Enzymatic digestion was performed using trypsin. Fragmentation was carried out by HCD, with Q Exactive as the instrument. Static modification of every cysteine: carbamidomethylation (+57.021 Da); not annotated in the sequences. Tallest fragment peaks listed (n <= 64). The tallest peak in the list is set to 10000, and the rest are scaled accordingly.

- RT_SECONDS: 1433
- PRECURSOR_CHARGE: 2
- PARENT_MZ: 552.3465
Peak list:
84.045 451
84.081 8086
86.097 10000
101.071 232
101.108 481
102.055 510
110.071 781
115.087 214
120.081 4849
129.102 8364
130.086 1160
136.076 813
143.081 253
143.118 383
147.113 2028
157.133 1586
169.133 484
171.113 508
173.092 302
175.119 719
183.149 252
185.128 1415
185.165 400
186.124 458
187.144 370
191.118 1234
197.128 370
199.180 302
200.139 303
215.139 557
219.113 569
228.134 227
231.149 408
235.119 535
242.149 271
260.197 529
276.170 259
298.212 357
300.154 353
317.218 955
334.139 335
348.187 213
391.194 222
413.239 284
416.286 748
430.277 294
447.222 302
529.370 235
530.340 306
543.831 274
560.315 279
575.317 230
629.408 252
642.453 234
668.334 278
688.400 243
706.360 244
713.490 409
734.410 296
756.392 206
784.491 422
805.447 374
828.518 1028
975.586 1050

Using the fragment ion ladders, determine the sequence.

The precursor m/z of 552.3465 at charge 2+ translates to a neutral mass of 1102.678 Da.

y ions, from the C-terminus, starting at water plus a proton (19.018):
y1 147.113: +128.095 = K
y2 260.197: +113.084 = L/I
y3 317.218: +57.021 = G
y4 416.286: +99.068 = V
y5 529.370: +113.084 = L/I
y6 642.453: +113.083 = L/I
y7 713.490: +71.037 = A
y8 828.518: +115.028 = D
y9 975.586: +147.068 = F
Interval from the last y ion to the full peptide (MH+): 128.10 = K

With a proton (1.007) as the starting point, the b ladder from the N-terminus reads:
b2 276.170: +275.163 = a gap that may be F + K (this step gives no order)
b3 391.194: +115.024 = D
b5 575.317: +184.123 = a gap that may be A + L/I (this step gives no order)
b6 688.400: +113.083 = L/I

Result: KFDALIVGLK, 1102.675 Da (calculated). The ladders do not distinguish L from I.

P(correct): 99%
Peak labels: 147.11: y1, 260.20: y2, 317.22: y3, 416.29: y4, 529.37: y5, 642.45: y6, 713.49: y7, 828.52: y8, 975.59: y9, 276.17: b2, 391.19: b3, 575.32: b5, 688.40: b6, 129.10: y1-H2O, 130.09: y1-NH3, 101.11: a1, 543.83: parent-NH3 2+, 143.12: internal GL-CO, 157.13: internal AL-CO, 171.11: internal GL, 185.13: internal AL, 298.21: internal ALI, 300.15: internal DAL, 334.14: internal FDA, 413.24: internal DALI, 447.22: internal FDAL, 84.08: K-NH3 immonium, 86.10: L/I immonium, 120.08: F immonium